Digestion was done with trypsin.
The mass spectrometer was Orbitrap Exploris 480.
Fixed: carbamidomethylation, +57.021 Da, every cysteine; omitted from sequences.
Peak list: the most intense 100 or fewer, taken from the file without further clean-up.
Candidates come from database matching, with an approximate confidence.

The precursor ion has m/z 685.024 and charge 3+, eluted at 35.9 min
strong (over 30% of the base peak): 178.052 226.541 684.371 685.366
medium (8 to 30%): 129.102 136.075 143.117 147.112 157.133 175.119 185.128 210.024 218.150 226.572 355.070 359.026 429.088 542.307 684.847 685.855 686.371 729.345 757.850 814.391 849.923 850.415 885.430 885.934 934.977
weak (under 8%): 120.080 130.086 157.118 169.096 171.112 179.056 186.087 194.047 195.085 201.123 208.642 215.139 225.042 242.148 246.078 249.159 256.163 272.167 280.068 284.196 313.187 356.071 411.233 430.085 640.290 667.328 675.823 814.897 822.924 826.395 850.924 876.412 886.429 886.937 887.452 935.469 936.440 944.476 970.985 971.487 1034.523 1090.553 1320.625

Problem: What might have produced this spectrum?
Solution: LAVAALGHTETEDREIEAK, 99%

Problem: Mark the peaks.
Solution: y1 at 147.112 | y2 at 218.150 | y9 at 1090.553 | y11 at 1320.625 | y12^2 at 729.345 | y13^2 at 757.850 | y14^2 at 814.391 | y15^2 at 849.923 | y16^2 at 885.430 | y17^2 at 934.977 | b2 at 185.128 | b3 at 284.196 | y1-18 at 129.102 | y1-17 at 130.086 | y2-17 at 201.123 | y8-18 at 971.487 | a2 at 157.133 | AVA internal at 242.148 | AAL internal at 256.163 | AVAA internal at 313.187 | y14^2 13C at 814.897 | y16^2 13C at 885.934 | y16^2 13C2 at 886.429 | y16^2 13C3 at 886.937

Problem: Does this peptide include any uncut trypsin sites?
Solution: Yes; the enzyme missed 1, after R14.

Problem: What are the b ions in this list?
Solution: b2 and b3.

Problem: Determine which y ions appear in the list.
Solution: y1, y2, y9, y11, y12, y13, y14, y15, y16 and y17.